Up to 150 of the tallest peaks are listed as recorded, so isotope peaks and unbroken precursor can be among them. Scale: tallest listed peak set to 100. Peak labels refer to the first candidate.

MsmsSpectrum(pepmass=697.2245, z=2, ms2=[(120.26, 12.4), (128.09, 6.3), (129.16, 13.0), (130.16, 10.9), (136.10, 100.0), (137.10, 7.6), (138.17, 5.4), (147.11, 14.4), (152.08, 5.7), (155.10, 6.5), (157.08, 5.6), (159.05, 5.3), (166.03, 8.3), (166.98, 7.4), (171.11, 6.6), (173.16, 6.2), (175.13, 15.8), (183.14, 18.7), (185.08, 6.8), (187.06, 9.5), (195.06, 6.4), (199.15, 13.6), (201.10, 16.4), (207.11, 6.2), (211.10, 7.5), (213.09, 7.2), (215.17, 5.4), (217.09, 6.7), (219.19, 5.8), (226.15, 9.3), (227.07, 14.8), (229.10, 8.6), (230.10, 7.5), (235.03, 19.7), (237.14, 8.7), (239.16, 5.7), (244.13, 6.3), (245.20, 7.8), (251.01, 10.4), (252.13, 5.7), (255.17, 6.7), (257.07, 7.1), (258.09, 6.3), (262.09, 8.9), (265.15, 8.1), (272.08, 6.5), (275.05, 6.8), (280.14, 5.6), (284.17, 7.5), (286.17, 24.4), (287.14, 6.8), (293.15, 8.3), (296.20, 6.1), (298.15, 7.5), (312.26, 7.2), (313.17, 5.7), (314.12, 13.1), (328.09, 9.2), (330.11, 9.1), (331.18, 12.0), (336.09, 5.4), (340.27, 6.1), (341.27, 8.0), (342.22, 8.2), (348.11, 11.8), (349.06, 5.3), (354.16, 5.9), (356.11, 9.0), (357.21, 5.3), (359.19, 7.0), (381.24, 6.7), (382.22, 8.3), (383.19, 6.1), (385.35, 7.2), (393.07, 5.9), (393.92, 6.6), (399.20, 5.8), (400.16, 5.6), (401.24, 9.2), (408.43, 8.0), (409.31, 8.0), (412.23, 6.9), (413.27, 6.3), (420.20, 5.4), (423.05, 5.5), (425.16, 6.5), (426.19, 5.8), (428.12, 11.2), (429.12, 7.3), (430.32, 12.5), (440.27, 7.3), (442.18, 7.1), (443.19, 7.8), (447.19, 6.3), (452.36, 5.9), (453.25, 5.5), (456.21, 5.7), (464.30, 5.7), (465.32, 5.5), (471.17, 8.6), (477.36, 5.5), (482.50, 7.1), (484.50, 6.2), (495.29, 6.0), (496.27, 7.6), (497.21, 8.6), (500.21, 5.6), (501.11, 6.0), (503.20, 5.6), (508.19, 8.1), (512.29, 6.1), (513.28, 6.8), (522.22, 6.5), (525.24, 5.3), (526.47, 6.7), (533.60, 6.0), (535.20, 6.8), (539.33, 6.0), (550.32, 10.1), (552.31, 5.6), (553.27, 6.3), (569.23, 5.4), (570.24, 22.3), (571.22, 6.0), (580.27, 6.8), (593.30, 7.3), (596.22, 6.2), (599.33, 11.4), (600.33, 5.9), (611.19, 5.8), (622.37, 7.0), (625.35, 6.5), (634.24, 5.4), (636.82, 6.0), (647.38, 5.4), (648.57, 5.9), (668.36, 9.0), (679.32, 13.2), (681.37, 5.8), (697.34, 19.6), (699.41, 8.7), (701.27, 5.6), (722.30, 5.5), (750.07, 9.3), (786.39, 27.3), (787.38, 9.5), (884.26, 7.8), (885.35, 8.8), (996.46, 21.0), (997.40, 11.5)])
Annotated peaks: -
Hits: unassigned
Precursor neutral mass: 1392.434 Da

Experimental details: Origin (species): Mus musculus. MS instrument: Orbitrap Fusion Lumos. MS2 resolution: low (0.5 m/z tolerance).